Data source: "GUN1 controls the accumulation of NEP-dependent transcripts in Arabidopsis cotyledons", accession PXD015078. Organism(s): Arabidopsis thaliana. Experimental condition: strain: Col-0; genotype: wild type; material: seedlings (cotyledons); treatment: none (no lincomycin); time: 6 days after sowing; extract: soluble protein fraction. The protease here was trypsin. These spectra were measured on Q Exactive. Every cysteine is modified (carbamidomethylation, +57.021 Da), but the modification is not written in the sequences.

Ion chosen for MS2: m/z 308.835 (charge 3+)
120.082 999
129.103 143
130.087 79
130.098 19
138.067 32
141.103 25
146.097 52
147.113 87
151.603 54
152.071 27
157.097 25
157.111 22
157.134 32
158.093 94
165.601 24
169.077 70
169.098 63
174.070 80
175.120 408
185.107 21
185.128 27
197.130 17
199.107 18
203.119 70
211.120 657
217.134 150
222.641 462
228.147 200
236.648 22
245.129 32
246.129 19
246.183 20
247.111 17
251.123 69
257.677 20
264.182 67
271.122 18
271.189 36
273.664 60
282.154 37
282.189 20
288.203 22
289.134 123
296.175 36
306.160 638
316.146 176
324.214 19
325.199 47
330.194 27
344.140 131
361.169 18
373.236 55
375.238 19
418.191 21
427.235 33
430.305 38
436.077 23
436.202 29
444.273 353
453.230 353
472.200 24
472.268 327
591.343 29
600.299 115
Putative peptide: ARPFFMR
Assignment confidence: confident
Alternatives: none found
PTMs: none | Formula: C43H65N13O8S | Theoretical neutral mass: 923.4800 Da | Explained intensity: 65%
Assignments:
  120.082 F immonium
  157.111 y1-18
  158.093 y1-17
  175.120 y1
  211.120 b2-17
  217.134 int. PF-28
  228.147 b2
  245.129 int. PF
  289.134 y2-17
  306.160 y2
  325.199 b3
  427.235 y6^2
  436.202 y3-17
  444.273 a4
  453.230 y3
  472.268 b4
  600.299 y4